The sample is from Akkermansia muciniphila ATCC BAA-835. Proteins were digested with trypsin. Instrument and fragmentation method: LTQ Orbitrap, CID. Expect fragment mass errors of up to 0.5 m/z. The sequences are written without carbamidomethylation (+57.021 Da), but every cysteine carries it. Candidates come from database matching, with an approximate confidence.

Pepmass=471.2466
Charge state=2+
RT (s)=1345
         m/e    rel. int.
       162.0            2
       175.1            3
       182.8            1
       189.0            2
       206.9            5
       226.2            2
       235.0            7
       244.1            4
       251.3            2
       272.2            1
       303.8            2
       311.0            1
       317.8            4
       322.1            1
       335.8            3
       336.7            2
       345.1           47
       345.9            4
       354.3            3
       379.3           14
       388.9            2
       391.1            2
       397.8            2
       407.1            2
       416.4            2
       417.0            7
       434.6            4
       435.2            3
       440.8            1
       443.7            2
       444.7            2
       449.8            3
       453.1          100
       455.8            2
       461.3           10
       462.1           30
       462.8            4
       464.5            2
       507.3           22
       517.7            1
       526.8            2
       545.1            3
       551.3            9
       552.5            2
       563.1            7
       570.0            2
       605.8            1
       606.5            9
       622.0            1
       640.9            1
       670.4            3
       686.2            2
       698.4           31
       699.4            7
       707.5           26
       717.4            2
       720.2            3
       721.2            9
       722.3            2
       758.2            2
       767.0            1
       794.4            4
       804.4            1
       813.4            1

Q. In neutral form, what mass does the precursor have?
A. It comes to 940.479 Da, via (m/z − 1.00728) × 2.

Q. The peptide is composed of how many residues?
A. Its length is 8 residues.

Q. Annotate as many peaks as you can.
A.
175.1  y1 +R
379.3  y3 +GF
507.3  y4 +Q
606.5  y5 +V
707.5  y6 +T
354.3  y6++
794.4  y7 +S
235.0  b2 +FS
435.2  b4 +TV
462.1  p-H2O++

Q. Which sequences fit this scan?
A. FSTVQGFR
Confidence: 0.99

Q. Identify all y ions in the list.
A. y1, y3, y4, y5, y6 and y7.